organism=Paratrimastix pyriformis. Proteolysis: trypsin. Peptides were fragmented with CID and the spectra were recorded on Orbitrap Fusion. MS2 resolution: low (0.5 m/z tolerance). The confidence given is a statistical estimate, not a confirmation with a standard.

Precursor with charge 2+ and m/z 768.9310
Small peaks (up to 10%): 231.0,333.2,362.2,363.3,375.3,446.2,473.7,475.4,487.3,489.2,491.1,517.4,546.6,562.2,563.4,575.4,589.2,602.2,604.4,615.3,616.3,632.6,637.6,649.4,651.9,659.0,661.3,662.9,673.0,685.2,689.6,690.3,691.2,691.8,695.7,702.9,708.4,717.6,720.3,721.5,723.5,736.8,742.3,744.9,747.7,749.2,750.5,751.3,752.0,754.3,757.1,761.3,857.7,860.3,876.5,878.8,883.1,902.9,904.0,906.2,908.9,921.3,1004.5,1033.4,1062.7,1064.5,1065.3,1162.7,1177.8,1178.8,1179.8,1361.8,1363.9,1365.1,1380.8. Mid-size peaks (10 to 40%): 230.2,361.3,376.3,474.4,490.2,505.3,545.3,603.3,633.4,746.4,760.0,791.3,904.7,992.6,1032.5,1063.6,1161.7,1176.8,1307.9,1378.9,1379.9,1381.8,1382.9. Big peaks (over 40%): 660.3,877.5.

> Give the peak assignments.
| m/z | ion |
|---|---|
| 376.3 | y1 +K(+229.16) |
| 505.3 | y2 +E |
| 633.4 | y3 +Q |
| 746.4 | y4 +L |
| 877.5 | y5 +M |
| 992.6 | y6 +D |
| 1063.6 | y7 +A |
| 1176.8 | y8 +L |
| 361.3 | b1 +(+229.16)-M |
| 474.4 | b2 +L |
| 545.3 | b3 +A |
| 660.3 | b4 +D |
| 791.3 | b5 +M |
| 1032.5 | b7 +LQ |
| 1161.7 | b8 +E |
| 487.3 | y2-H2O |
| 616.3 | y3-NH3 |
| 333.2 | a1 |
| 446.2 | a2 |
| 517.4 | a3 |
| 876.5 | a6 |
| 1004.5 | a7 |
| 760.0 | precursor-H2O^2+ |
| 362.2 | b1 13C |
| 475.4 | b2 13C |
| 661.3 | b4 13C |
| 1033.4 | b7 13C |
| 1064.5 | y7 13C |
| 1162.7 | b8 13C |
| 1177.8 | y8 13C |

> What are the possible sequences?
(+229.16)-MLADMLQEK(+229.16)
Certainty: high

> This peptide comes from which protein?
Sec1-like protein (PAPYR_4710, A0ABQ8UJK4), residues 684 to 692.

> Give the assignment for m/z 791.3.
For m/z 791.3, the assignment is b5: the first 5 residues (MLADM), charge 1+.

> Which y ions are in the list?
y1, y2, y3, y4, y5, y6, y7 and y8.

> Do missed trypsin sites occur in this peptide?
Zero.